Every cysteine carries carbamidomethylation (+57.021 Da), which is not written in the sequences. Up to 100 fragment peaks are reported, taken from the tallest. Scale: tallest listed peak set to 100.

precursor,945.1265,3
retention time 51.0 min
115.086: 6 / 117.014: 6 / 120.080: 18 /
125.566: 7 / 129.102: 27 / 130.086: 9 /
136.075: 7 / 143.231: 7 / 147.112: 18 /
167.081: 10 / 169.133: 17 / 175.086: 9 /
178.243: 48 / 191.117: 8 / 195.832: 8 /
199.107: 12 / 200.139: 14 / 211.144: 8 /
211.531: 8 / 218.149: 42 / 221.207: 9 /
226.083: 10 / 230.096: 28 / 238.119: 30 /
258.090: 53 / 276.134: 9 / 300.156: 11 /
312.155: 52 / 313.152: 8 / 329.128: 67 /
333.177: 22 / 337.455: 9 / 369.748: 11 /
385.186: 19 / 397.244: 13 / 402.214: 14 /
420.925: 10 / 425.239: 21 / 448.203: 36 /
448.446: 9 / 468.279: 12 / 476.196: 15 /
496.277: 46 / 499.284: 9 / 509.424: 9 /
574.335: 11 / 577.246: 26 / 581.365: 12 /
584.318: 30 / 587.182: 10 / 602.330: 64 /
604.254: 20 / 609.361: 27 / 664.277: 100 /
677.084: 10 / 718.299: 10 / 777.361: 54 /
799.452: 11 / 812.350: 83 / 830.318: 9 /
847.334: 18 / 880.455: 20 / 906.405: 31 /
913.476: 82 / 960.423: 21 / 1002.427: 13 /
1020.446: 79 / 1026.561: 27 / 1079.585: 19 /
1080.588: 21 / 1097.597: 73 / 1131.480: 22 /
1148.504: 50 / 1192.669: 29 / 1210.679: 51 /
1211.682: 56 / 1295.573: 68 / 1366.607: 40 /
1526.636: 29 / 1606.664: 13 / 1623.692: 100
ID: KAW(ox)SIPVDIALPCAFQNELSEDDAK
Probability correct: 0.80
Neutral mass: 2832.358 Da
Peak identities:
  147.112 y1
  218.149 y2
  333.177 y3
  448.203 y4
  577.246 y5
  664.277 y6
  777.361 y7
  906.405 y8
  1020.446 y9
  1148.504 y10
  1295.573 y11
  1366.607 y12
  1526.636 y13
  1623.692 y14
  812.350 y14^2+
  200.139 b2
  402.214 b3
  602.330 b5
  913.476 b8
  1026.561 b9
  1097.597 b10
  1210.679 b11
  129.102 y1-18
  130.086 y1-17
  1002.427 y9-18
  1131.480 y10-17
  1606.664 y14-17
  385.186 b3-17
  584.318 b5-18
  1079.585 b10-18
  1192.669 b11-18
  574.335 a5
  211.144 internal IP
  230.096 internal PC-28
  258.090 internal PC
  276.134 internal FQ
  300.156 internal DIA
  312.155 internal PVD
  329.128 internal PCA
  397.244 internal SIPV
  425.239 internal IPVD
  476.196 internal PCAF
  496.277 internal PVDIA
  604.254 internal PCAFQ
  609.361 internal PVDIAL
  718.299 internal PCAFQN
  120.080 F immonium
  1080.588 b10-18 isotope
  1211.682 b11 isotope

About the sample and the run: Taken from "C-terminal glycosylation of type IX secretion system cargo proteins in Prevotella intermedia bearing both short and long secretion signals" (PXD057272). In terms of species, the sample is from Prevotella intermedia ATCC 25611 = DSM 20706. Digestion of the proteins employed trypsin. Acquired on Orbitrap Fusion Lumos with HCD.